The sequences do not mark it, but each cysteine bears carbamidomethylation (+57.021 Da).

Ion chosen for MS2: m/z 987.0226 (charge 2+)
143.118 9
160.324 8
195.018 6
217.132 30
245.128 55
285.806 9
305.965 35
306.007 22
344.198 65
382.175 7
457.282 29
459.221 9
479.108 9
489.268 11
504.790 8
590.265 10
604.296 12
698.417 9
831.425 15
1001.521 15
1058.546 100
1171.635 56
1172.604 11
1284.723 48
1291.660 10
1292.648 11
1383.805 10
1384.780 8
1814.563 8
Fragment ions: 489.268 -> y(4) | 604.296 -> y(5) | 831.425 -> y(7) | 1001.521 -> y(9) | 1058.546 -> y(10) | 1171.635 -> y(11) | 1284.723 -> y(12) | 1383.805 -> y(13) | 590.265 -> b(5) | 217.132 -> PF-CO internal | 245.128 -> PF internal | 344.198 -> PFV internal | 457.282 -> PFVL internal
Matches:
  VDMPFVLIGGINLDNIDK	90%
Mods: none; Molecular formula: C89H145N21O27S; Monoisotopic mass: 1972.0339 Da; Error: -1.7 ppm; Share of listed intensity explained: 72%; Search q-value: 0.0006

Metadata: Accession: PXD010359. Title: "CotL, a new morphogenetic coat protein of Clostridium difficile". In terms of species, the sample is from Clostridioides difficile 630. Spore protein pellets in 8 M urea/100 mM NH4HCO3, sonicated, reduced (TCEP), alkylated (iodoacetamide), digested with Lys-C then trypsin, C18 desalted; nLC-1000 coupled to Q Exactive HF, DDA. Conditions of this sample: strain: 630; material: spores; extract: total spore proteins, urea 8 M. Cleavage enzyme: trypsin. MS instrument: Q Exactive HF | fragmentation: HCD.